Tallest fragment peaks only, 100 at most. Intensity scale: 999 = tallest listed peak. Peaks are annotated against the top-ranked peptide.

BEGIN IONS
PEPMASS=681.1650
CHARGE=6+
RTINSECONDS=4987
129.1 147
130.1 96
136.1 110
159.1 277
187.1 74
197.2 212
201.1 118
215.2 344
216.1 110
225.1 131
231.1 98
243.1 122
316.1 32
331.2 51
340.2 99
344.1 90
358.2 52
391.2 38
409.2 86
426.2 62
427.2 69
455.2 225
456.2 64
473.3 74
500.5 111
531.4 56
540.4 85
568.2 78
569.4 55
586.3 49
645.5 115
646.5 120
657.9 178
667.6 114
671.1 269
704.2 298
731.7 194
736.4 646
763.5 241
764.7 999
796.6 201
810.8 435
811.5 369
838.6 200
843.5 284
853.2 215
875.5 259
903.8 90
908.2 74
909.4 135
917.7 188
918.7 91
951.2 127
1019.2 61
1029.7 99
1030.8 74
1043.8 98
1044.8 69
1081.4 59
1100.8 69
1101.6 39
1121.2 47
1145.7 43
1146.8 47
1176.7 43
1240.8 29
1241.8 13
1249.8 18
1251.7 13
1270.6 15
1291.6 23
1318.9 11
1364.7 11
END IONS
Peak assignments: 129.1 is y1-H2O, 136.1 is immonium Y, 159.1 is immonium W, 215.2 is a2, 225.1 is b2-H2O, 243.1 is b2, 340.2 is b3-H2O, 358.2 is b3, 455.2 is b4-H2O, 456.2 is b4-H2O iso1, 473.3 is b4, 500.5 is y8(2+), 531.4 is y4, 568.2 is b5-H2O, 586.3 is b5, 646.5 is y10(2+), 704.2 is y11(2+), 763.5 is y6, 796.6 is y13(2+), 853.2 is y14(2+), 917.7 is y15(2+), 1029.7 is y17(2+) or b8, 1100.8 is y19(2+), 1270.6 is b10, 1291.6 is y10
Peptide call: ELDDLEQWIQEREVVAASHELGQDYEHVTMLRDK - 0.99
Modifications: none
Error: -0.6 ppm
Protein match: Spectrin beta chain (Sptbn2, Q68FG2)
Observed mass: 4080.946 Da

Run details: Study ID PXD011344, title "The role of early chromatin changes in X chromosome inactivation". In terms of species, the sample is from Mus musculus. Sample details: strain: TX1072 female embryonic stem cell line or derived clone; material: embryonic stem cell nuclear extract; extract: anti-FLAG immunoprecipitation, on-bead digest. Proteolytic enzyme: trypsin. Data were collected with HCD fragmentation on Orbitrap Fusion. Fragment m/z values are accurate only to about 0.5.